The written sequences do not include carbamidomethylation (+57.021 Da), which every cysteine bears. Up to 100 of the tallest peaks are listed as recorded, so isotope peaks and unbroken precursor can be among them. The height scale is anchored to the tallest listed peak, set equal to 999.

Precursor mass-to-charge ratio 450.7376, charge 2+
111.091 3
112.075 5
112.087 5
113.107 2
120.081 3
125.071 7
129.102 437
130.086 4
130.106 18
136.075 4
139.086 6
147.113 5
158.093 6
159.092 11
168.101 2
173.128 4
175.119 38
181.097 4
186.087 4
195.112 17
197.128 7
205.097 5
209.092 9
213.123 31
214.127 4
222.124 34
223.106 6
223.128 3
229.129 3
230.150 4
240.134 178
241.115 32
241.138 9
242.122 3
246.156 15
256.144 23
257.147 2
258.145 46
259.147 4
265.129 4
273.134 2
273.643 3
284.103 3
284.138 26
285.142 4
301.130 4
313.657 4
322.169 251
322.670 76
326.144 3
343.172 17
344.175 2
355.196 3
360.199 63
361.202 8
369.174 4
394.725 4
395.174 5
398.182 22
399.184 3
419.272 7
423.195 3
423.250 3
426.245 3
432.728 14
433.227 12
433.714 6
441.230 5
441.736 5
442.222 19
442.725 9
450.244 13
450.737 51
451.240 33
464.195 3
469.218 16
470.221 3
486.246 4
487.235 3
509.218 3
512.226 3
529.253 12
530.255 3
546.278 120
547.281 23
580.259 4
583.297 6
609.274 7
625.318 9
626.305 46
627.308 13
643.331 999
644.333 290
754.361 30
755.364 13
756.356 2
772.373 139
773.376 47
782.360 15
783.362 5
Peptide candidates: {"KEPWNAR": "near certain, 99%"}
Elemental formula: C40H61N13O11
Intensity explained: 78%
Cleavages seen: 6 of 6
Precursor neutral mass: 899.461 Da
Fragment assignments: 112.087 R-NH3 immonium | 158.093 y1-NH3 | 159.092 W immonium | 175.119 y1 | 186.087 internal NA | 229.129 y2-NH3 | 230.150 a2 | 240.134 b2-H2O | 241.115 b2-NH3 | 241.138 b2-H2O 13C | 246.156 y2 | 256.144 internal PW-CO | 257.147 internal PW-CO 13C | 258.145 b2 | 259.147 b2 13C | 265.129 y4-NH3++ | 273.134 internal WN-CO | 273.643 y4++ | 284.138 internal PW | 285.142 internal PW 13C | 301.130 internal WN | 313.657 y5-NH3++ | 322.169 y5++ | 322.670 y5++ 13C | 343.172 y3-NH3 | 344.175 y3-NH3 13C | 355.196 b3 | 360.199 y3 | 361.202 y3 13C | 398.182 internal PWN | 399.184 internal PWN 13C | 441.736 p-H2O++ | 442.222 p-NH3++ | 442.725 p-NH3++ 13C | 450.737 p++ | 451.240 p++ 13C | 469.218 internal PWNA | 470.221 internal PWNA 13C | 529.253 y4-NH3 | 530.255 y4-NH3 13C | 546.278 y4 | 547.281 y4 13C | 626.305 y5-NH3 | 627.308 y5-NH3 13C | 643.331 y5 | 644.333 y5 13C | 754.361 y6-H2O | 755.364 y6-H2O 13C | 772.373 y6 | 773.376 y6 13C

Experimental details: Sample conditions: run type: standard. Fragmentation mode: HCD. Source: synthetic peptides.